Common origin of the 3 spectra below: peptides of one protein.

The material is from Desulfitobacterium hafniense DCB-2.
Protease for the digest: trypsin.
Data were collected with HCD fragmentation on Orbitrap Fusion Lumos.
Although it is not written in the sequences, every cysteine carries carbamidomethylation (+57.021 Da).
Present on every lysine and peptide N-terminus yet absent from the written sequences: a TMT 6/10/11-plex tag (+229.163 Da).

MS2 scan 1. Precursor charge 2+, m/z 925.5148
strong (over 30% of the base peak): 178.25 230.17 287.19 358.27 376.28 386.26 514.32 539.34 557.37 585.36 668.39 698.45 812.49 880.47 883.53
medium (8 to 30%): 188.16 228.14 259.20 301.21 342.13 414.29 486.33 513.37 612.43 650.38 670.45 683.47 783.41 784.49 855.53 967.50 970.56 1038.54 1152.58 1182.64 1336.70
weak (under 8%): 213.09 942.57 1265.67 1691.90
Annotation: y1 +K at 376.28 | y2 +Y at 539.34 | y3 +Q(+0.98) at 668.39 | y4 +D at 783.41 | y5 +P at 880.47 | y6 +S at 967.50 | y7 +A at 1038.54 | y8 +N at 1152.58 | y9 +I at 1265.67 | y10 +A at 1336.70 | b1 +G at 287.19 | b2 +V at 386.26 | b3 +Q at 514.32 | b4 +A at 585.36 | b5 +I at 698.45 | b6 +N at 812.49 | b7 +A at 883.53 | b8 +S at 970.56 | b10 +PD at 1182.64 | y3-H2O at 650.38 | a1 at 259.20 | a2 at 358.27 | a3 at 486.33 | a4 at 557.37 | a5 at 670.45 | a6 at 784.49 | a7 at 855.53 | a8 at 942.57 | internal PD at 213.09 | internal VQ at 228.14 | internal PDQ(+0.98) at 342.13 | tag ion at 230.17
Peptide matches:
1. GVQAINASPDQ(+0.98)YK: confident

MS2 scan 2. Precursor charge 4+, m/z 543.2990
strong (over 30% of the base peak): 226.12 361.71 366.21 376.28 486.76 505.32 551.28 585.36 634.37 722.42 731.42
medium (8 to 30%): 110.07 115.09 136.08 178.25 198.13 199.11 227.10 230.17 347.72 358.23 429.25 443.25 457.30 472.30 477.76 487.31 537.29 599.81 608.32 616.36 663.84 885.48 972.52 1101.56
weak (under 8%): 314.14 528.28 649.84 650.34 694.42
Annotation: y1 +K at 376.28 | y2 +E at 505.32 | y3 +E at 634.37 | y4 +P at 731.42 | y4++ at 366.21 | b1 +Q at 358.23 | b2 +V at 457.30 | b3 +Q at 585.36 | b4 +H at 722.42 | b4++ at 361.71 | b5 +Y at 885.48 | b5++ at 443.25 | b6 +S at 972.52 | b6++ at 486.76 | b7 +E at 1101.56 | b7++ at 551.28 | b8++ +P at 599.81 | b9++ +Q at 663.84 | y2-H2O at 487.31 | y3-H2O at 616.36 | b6-H2O++ at 477.76 | a4 at 694.42 | internal PQ-CO at 198.13 | internal EP-CO at 199.11 | internal PQ at 226.12 | internal EP at 227.10 | internal SEP at 314.14 | imm. H at 110.07 | imm. Y at 136.08 | tag ion at 230.17
Peptide matches:
1. QVQHYSEPQLPEEK: confident

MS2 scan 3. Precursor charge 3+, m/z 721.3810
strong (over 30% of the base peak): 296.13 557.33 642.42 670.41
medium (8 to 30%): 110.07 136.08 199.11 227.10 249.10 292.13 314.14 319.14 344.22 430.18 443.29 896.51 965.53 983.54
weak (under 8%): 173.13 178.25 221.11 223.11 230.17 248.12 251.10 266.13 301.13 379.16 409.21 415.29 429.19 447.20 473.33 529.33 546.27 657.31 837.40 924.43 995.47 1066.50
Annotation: y2 +HY at 319.14 | y3 +Q at 447.20 | y4 +V at 546.27 | y6 +YQ at 837.40 | y7 +S at 924.43 | y8 +A at 995.47 | y9 +A at 1066.50 | b1 +N at 344.22 | b2 +V at 443.29 | b3 +N at 557.33 | b4 +I at 670.41 | b6 +PE at 896.51 | b7 +S at 983.54 | y2-H2O at 301.13 | y3-H2O at 429.19 | y3-NH3 at 430.18 | y5-NH3 at 657.31 | b7-H2O at 965.53 | a2 at 415.29 | a3 at 529.33 | a4 at 642.42 | internal PE-CO at 199.11 | internal SY-CO at 223.11 | internal PE at 227.10 | internal SY at 251.10 | internal QH at 266.13 | internal YQ at 292.13 | internal PES-H2O at 296.13 | internal PES at 314.14 | internal SYQ at 379.16 | imm. H at 110.07 | imm. Y at 136.08 | tag ion at 230.17
Peptide matches:
1. NVNIPESIAASYQVQHY: confident

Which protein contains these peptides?
NMT1/THI5 like domain protein (Dhaf_2659, B8FW73).

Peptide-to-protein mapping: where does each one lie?
GVQAINASPDQYK (251-263), NVNIPESIAASYQVQHY (269-285), QVQHYSEPQLPEEK (281-294).

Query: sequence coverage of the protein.
Covered residues: 39/324 (12%).